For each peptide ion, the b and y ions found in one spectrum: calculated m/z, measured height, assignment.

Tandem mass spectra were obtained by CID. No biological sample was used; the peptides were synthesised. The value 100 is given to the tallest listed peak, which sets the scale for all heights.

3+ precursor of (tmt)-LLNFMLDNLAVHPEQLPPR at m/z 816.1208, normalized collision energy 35
343.254 5 b1
369.224 9 y3
370.208 2 y6²⁺
418.735 3 y7²⁺
456.338 3 b2
482.309 4 y4
487.264 10 y8²⁺
536.799 1 y9²⁺
570.381 6 b3
572.317 5 y10²⁺
610.367 7 y5
628.859 2 y11²⁺
685.881 14 y12²⁺
717.450 17 b4
739.410 5 y6
743.394 2 y13²⁺
805.950 8 b12²⁺
836.462 100 y7
848.490 25 b5
854.476 1 b13²⁺
865.456 1 y15²⁺
918.998 5 b14²⁺
938.991 2 y16²⁺
961.574 10 b6
973.521 51 y8
983.027 11 b15²⁺
996.012 3 y17²⁺
1039.569 29 b16²⁺
1052.554 4 y18²⁺
1072.590 19 y9
1076.601 21 b7
1088.095 2 b17²⁺
1136.622 1 b18²⁺
1143.627 16 y10
1190.644 13 b8
1256.711 1 y11
1303.728 6 b9
1374.765 11 b10
1473.834 21 b11
1610.893 1 b12

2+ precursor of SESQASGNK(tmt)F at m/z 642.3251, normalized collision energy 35
217.082 6 b2
304.114 3 b3
426.742 2 y6²⁺
432.173 5 b4
490.772 11 y7²⁺
503.210 24 b5
523.344 25 y2
534.288 55 y8²⁺
559.786 100 b9²⁺
590.242 12 b6
598.809 3 y9²⁺
637.387 4 y3
694.409 50 y4
761.306 6 b8
781.441 81 y5
852.478 42 y6
980.536 3 y7
1067.568 3 y8

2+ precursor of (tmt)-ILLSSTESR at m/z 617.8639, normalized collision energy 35
175.119 2 y1
262.151 88 y2
343.254 57 b1
391.194 2 y3
456.338 43 b2
492.241 4 y4
569.422 36 b3
579.273 11 y5
656.454 14 b4
666.305 31 y6
743.486 13 b5
779.389 34 y7
844.534 16 b6
892.473 81 y8
973.577 100 b7
1060.609 19 b8

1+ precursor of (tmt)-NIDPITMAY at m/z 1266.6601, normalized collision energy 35
457.297 8 b2
572.324 100 b3
669.377 5 b4
695.343 4 y6
782.461 24 b5
883.509 16 b6
1014.549 35 b7
1085.586 63 b8

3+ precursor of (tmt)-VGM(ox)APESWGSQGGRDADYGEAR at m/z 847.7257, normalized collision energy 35
246.156 4 y2
595.283 61 y5
781.348 13 y7
812.859 9 y15²⁺
830.428 9 b6
856.375 4 y16²⁺
880.915 13 b15²⁺
969.422 9 y18²⁺
973.947 100 b17²⁺
1004.941 4 y19²⁺
1055.479 4 b18²⁺
1106.969 9 y21²⁺
1148.510 39 b20²⁺
1160.561 4 b9
1184.029 4 b21²⁺